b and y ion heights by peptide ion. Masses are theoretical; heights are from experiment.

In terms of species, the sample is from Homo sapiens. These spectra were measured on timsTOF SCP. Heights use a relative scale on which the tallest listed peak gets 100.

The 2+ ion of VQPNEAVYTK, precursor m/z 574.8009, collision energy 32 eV
228.13 42 b2
248.16 63 y2
411.22 37 y3
510.29 47 y4
581.33 29 y5
710.37 31 y6
824.41 30 y7
921.47 100 y8
1049.53 4 y9

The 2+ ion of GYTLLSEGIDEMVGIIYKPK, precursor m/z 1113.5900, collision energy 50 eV
322.14 58 b3
372.26 54 y3
435.22 100 b4
535.32 24 y4
548.31 63 b5
635.34 42 b6
648.41 77 y5
764.38 46 b7
818.51 44 y7
821.40 25 b8
917.58 45 y8
934.49 13 b9
1048.62 49 y9
1049.52 51 b10
1177.66 36 y10
1178.56 33 b11
1292.69 24 y11
1405.78 21 y12
1462.80 29 y13

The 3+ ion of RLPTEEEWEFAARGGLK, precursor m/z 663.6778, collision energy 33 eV
299.17 94 b5^2
410.25 42 y8^2
567.81 67 y10^2
585.77 41 b9^2
597.34 100 b5
601.38 72 y6
672.42 31 y7
726.38 47 b6
761.37 57 y13^2
808.40 57 b13^2
819.48 32 y8
855.42 55 b7
948.53 27 y9
1041.50 12 b8

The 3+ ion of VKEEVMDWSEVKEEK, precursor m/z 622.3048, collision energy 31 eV
276.16 42 y2
405.20 32 y3
424.72 100 y7^2
486.26 48 b4
517.76 83 y8^2
533.29 43 y4
575.27 54 y9^2
585.32 31 b5
632.36 45 y5
640.79 43 y10^2
716.36 42 b6
730.86 49 b12^2
754.85 81 y12^2
761.40 49 y6
819.37 49 y13^2
831.39 54 b7
848.44 51 y7
1017.47 49 b8
1034.52 37 y8

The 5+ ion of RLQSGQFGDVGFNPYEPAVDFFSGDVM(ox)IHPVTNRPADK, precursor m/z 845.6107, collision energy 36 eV
398.25 55 b3
485.28 57 b4
499.27 100 y9^2
670.36 64 b6
703.84 100 b13^2
804.91 91 y14^2
817.43 43 b7
833.42 45 y15^2
833.90 43 b15^2
876.94 95 y16^2
898.42 88 b16^2
950.47 88 y17^2
989.48 34 b9
1024.01 97 y18^2
1081.52 75 y19^2
1088.55 47 b10
1145.57 44 b11
1215.10 43 y22^2

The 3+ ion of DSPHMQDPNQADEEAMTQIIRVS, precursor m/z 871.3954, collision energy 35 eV
361.22 63 y3
474.30 48 y4
575.73 100 b10^2
587.39 72 y5
816.49 69 y7
833.33 26 b15^2
1013.40 72 b18^2
1018.57 46 y9

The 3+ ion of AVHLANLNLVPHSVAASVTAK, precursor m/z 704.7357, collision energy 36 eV
308.17 39 b3
319.20 59 y3
417.24 7 b8^2
417.24 58 y9^2
418.27 66 y4
421.26 42 b4
492.29 43 b5
505.30 42 y5
534.30 100 y11^2
606.34 35 b6
647.37 41 y7
719.42 34 b7
733.42 54 b14^2
833.46 52 b8
833.47 41 y9
846.48 78 y17^2
847.97 93 b17^2
946.55 81 b9
1045.62 59 b10
1067.58 25 y11

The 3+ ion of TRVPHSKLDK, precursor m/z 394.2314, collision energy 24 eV
258.16 78 b2
357.22 78 b3
454.28 51 b4
460.28 100 b8^2
462.27 78 y8^2
503.32 76 y4
517.79 72 b9^2
590.35 100 y5
591.34 8 b5
727.41 50 y6

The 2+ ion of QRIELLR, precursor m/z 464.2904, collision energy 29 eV
285.17 5 b2
288.20 37 y2
398.25 52 b3
401.29 48 y3
527.29 100 b4
530.33 35 y4
640.38 41 b5
643.41 21 y5
753.46 50 b6

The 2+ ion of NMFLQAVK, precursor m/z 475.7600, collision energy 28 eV
246.09 59 b2
246.18 80 y2
317.22 81 y3
393.16 84 b3
445.28 61 y4
558.36 71 y5
705.43 100 y6